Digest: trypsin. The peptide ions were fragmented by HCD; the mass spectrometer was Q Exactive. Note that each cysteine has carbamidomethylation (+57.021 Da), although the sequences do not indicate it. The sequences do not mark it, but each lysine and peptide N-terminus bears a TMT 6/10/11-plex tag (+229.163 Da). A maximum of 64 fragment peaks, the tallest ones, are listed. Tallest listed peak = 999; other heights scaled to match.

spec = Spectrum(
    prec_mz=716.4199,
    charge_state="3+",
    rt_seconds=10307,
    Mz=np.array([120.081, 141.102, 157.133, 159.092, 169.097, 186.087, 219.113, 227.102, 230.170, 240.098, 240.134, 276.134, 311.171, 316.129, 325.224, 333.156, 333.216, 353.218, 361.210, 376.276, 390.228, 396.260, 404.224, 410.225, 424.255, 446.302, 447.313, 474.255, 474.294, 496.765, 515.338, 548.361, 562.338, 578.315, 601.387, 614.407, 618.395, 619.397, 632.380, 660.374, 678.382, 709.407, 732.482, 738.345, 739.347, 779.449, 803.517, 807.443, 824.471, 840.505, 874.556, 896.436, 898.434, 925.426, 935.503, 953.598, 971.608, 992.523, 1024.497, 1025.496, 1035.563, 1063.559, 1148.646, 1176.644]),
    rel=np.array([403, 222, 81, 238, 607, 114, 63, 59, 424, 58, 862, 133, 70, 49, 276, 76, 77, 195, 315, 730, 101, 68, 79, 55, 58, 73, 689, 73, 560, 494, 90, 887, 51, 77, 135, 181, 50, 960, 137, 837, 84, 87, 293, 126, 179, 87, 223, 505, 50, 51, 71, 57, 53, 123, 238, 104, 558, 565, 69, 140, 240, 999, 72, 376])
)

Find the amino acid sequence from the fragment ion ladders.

The 3+ precursor at m/z 716.4199 corresponds to a neutral mass of 2146.238 Da.

y ladder, starting at 19.018 for water plus a proton, read from the C-terminus:
y1 376.276: +357.258 = K(+229.16)
y2 447.313: +71.037 = A
y3 548.361: +101.048 = T
y4 619.397: +71.036 = A
y5 732.482: +113.085 = L/I
y6 803.517: +71.035 = A
y7 874.556: +71.039 = A
y8 971.608: +97.052 = P
From the last y ion to the intact peptide (MH+): 1175.64 = a stretch of undetermined residues

b series, reading in from the N-terminus, initial value a proton (1.007):
b1 361.210: +360.203 = M with the terminal +229.16
b2 474.294: +113.084 = L/I
b3 660.374: +186.080 = W
b4 807.443: +147.069 = F
b5 935.503: +128.060 = Q
b6 992.523: +57.020 = G
b7 1063.559: +71.036 = A
b8 1176.644: +113.085 = L/I

The matched peptide reads MLWFQGAIPAAIATAK and has a calculated mass of 2146.238 Da. The steps do not tell L from I, so the letters chosen there are not shown by the ladders.

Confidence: 99%
Interpreted peaks: immonium F (120.08) | int(PA-CO) (141.10) | immonium W (159.09) | int(PA) (169.10) | int(QG) (186.09) | cleaved tag (230.17) | int(PAA) (240.13) | int(FQ) (276.13) | int(FQG) (333.16) | a1 (333.22) | int(AIPA) (353.22) | b1 (361.21) | y1 (376.28) | int(PAAIA) (424.26) | a2 (446.30) | y2 (447.31) | b2 (474.29) | y3 (548.36) | y4-H2O (601.39) | y4 (619.40) | a3 (632.38) | b3 (660.37) | y5 (732.48) | a4 (779.45) | y6 (803.52) | b4 (807.44) | y7 (874.56) | b5 (935.50) | y8-H2O (953.60) | y8 (971.61) | b6 (992.52) | a7 (1035.56) | b7 (1063.56) | a8 (1148.65) | b8 (1176.64)